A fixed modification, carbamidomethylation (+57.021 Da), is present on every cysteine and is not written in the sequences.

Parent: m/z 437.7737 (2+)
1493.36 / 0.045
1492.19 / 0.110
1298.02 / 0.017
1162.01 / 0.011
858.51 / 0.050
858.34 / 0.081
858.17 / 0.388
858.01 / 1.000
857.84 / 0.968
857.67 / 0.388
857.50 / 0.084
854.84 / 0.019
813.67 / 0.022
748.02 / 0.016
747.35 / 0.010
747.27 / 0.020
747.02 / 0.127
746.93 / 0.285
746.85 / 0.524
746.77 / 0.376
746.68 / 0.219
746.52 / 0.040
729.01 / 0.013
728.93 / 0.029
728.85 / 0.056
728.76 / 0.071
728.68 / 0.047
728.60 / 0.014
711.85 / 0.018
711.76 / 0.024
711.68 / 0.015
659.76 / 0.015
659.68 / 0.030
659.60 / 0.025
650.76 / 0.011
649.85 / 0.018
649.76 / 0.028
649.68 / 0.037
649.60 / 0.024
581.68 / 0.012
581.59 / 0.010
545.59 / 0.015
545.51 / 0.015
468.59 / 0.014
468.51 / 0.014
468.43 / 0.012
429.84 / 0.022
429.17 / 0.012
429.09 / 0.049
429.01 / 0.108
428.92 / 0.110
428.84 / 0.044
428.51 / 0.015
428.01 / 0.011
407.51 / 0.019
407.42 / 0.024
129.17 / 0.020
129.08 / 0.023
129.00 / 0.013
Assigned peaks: 407.42 is y3, 649.68 is y5, 746.85 is y6, 468.59 is b4, 581.68 is b5, 711.76 is b6-NH3, 428.92 is p-H2O^2+
Likeliest peptide: KPIEIFK [good]
Modifications: none; Chemical formula: C43H71N9O10; Mass error: +0.5 ppm; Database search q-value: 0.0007; Residues whose order the peaks leave open: I3-E4, F6-K7

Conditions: The study's record names Mycoplasmoides genitalium G37 and Mycoplasma mycoides subsp. capri str. GM12. The sample: strain: JCVI-Syn3A; material: membrane-enriched cell fraction; genotype: synthetic minimal genome; medium: SP4 medium with 3 mg/mL maltose; time: stationary phase; extract: trypsin/Lys-C digest, C18 cleanup. The enzyme used for digestion was trypsin. The mass spectrometer was LTQ Orbitrap Velos Pro. The fragment scans are low resolution (about ±0.5 m/z).